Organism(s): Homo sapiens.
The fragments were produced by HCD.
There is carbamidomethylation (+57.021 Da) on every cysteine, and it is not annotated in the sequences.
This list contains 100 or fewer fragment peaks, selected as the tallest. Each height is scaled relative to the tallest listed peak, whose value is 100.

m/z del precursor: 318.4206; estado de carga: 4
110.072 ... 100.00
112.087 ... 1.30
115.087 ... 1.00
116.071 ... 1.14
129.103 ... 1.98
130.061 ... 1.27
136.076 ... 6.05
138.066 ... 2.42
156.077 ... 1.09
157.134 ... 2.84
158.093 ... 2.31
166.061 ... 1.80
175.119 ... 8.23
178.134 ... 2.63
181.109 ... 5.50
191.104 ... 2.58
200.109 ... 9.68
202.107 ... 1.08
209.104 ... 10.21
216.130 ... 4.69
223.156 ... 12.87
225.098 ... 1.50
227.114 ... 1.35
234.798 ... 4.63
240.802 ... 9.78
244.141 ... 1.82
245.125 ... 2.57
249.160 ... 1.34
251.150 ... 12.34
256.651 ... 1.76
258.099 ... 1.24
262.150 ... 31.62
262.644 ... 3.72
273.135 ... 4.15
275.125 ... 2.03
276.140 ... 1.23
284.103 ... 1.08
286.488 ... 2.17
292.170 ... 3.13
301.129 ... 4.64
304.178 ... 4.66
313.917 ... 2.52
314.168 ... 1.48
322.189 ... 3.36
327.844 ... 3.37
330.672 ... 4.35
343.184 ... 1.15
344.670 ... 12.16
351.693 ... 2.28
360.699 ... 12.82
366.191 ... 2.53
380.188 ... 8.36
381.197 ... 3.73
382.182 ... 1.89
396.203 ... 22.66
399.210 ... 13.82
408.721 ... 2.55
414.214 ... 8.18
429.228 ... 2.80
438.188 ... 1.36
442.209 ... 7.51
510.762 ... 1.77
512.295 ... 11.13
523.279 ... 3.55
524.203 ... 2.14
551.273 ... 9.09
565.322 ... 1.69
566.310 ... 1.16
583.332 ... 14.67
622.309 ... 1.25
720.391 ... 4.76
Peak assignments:
m/z 175.12: y1
m/z 262.15: y2
m/z 399.21: y3
m/z 200.11: y3++
m/z 512.30: y4
m/z 256.65: y4++
m/z 583.33: y5
m/z 292.17: y5++
m/z 720.39: y6
m/z 360.70: y6++
m/z 240.80: y6+++
m/z 429.23: y7++
m/z 286.49: y7+++
m/z 510.76: y8++
m/z 251.15: b2
m/z 414.21: b3
m/z 551.27: b4
m/z 276.14: b4++
m/z 344.67: b5++
m/z 380.19: b6++
m/z 366.19: b9+++
m/z 158.09: y1-NH3
m/z 244.14: y2-H2O
m/z 245.13: y2-NH3
m/z 381.20: y3-H2O
m/z 382.18: y3-NH3
m/z 191.10: y3-H2O++
m/z 565.32: y5-H2O
m/z 566.31: y5-NH3
m/z 351.69: y6-H2O++
m/z 396.20: b3-H2O
m/z 223.16: a2
m/z 523.28: a4
m/z 313.92: p-H2O++++
m/z 181.11: int. HA-CO
m/z 209.10: int. HA
m/z 225.10: int. HS
m/z 273.14: int. YH-CO
m/z 275.13: int. HH
m/z 301.13: int. YH
m/z 322.19: int. HAL
m/z 438.19: int. YHH
m/z 110.07: H immonium
m/z 112.09: R-NH3 immonium
m/z 136.08: Y immonium
m/z 314.17: p-H2O++++ isotope
Suggested sequence: HIYHHALHSR
Confidence: secure, 99%
Other candidates: -
PTMs: none
Precursor error: +4.2 ppm
Share of listed intensity explained: 86%
Cleavages seen: 8 of 9
Precursor neutral mass: 1269.653 Da
Residues the ladder does not order: H1-I2